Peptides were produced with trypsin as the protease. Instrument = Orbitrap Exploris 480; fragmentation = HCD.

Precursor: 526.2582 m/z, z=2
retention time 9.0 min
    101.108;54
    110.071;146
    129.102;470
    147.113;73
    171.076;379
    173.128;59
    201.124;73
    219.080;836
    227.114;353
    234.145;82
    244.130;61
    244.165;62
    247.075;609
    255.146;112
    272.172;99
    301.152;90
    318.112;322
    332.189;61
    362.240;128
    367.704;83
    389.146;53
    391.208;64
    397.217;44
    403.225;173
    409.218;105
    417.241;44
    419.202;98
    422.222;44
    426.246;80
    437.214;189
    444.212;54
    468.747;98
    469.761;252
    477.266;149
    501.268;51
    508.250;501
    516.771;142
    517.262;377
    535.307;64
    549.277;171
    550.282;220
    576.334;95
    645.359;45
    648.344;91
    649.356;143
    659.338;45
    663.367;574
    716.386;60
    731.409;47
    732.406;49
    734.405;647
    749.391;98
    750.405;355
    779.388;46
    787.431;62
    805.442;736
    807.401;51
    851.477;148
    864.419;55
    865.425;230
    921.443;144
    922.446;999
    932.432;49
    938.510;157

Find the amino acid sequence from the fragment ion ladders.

Since the precursor at m/z 526.2582 has charge 2+, its neutral mass is 1050.502 Da.

Reading from the C-terminal end, the y series starts at water plus a proton (19.018):
y1 147.113: +128.095 = K
y2 234.145: +87.032 = S
y3 362.240: +128.095 = K
y4 477.266: +115.026 = D
y5 576.334: +99.068 = V
y6 663.367: +87.033 = S
y7 734.405: +71.038 = A
y8 805.442: +71.037 = A
Whole peptide (MH+) minus the last y ion: 246.07 = a gap that may be D + M (this step gives no order)

b ions: N-terminus first, starting mass one proton (1.007):
b2 247.075: +246.068 = a gap that may be D + M (this step gives no order)
b3 318.112: +71.037 = A
b4 389.146: +71.034 = A

Reading, N- to C-terminus: {246.068}AASVDKSK (unresolved stretches are given as masses).

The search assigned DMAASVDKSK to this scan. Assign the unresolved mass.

DM accounts for the 246.068 gap (calc. 246.067).
Calculated mass 1050.502 Da; observed 1050.502 Da.

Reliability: 99%
Identified fragments:
Imm-K: 101.108
y1-H2O+: 129.102
y1+: 147.113
a2+: 219.080
y2+: 234.145
internal DK: 244.130
b2+: 247.075
b3+: 318.112
y6++: 332.189
y3+: 362.240
y7++: 367.704
b4+: 389.146
y8++: 403.225
y9++: 468.747
y4+: 477.266
y5+: 576.334
y6-H2O+: 645.359
y6+: 663.367
y7-H2O+: 716.386
y7+: 734.405
y8-H2O+: 787.431
y8+: 805.442
Probable second peptide in the scan: KGDTVYNPR/2 at m/z 525.28, with y2+ 272.172, b3+ 301.152, b5+ 501.268, y4+ 549.277, y5+ 648.344, y6+ 749.391, y7+ 864.419, y8+ 921.443